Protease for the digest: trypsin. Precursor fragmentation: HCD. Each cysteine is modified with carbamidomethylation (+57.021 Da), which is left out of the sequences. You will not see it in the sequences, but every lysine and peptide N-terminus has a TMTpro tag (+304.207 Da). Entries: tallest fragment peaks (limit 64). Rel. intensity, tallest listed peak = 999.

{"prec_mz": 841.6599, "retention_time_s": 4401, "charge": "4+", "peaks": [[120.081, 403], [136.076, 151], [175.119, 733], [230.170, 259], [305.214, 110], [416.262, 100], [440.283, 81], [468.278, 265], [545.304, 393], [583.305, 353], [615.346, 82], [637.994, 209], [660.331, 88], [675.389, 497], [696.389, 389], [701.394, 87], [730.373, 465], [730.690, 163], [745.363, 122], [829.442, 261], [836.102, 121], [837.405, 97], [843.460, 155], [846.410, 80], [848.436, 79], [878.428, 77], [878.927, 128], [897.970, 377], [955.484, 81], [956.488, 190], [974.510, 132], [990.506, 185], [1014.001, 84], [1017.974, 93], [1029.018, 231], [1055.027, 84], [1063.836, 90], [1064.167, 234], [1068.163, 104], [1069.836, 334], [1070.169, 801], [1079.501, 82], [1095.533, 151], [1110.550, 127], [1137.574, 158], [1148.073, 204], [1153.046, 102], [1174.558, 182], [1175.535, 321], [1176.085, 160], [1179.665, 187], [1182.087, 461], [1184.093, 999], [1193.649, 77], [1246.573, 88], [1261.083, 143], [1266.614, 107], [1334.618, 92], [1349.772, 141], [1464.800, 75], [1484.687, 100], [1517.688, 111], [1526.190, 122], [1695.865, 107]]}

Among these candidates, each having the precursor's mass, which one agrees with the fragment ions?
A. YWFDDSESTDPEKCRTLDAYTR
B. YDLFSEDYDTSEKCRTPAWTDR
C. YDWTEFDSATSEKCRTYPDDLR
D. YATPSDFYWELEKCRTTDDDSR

B: YDLFSEDYDTSEKCRTPAWTDR. In terms of matched b and y ions, the counts are 3 for A, 17 for B, 4 for C and 3 for D.

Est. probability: 99%
Annotation: 175.119 -> y1, 745.363 -> y6, 846.410 -> y7, 956.488 -> y13^2+, 637.994 -> y13^3+, 1014.001 -> y14^2+, 1095.533 -> y15^2+, 730.690 -> y15^3+, 1153.046 -> y16^2+, 1261.083 -> y18^2+, 1334.618 -> y19^2+, 468.278 -> b1, 583.305 -> b2, 696.389 -> b3, 843.460 -> b4, 1174.558 -> b7, 1063.836 -> b21^3+, 440.283 -> a1, 837.405 -> parent-NH3^4+, 120.081 -> imm F, 136.076 -> imm Y, 305.214 -> intact tag, 1064.167 -> b21^3+ iso1
Probable second peptide in the scan: YFDVCADAVSKDELQR, 3+, precursor 842.11. Ions: 416.262 -> y3, 545.304 -> y4, 615.346 -> b2, 660.331 -> y5, 730.373 -> b3, 829.442 -> b4, 1175.535 -> b7, 1179.665 -> y7, 1246.573 -> b8, 1349.772 -> y9, 1464.800 -> y10, 1695.865 -> y12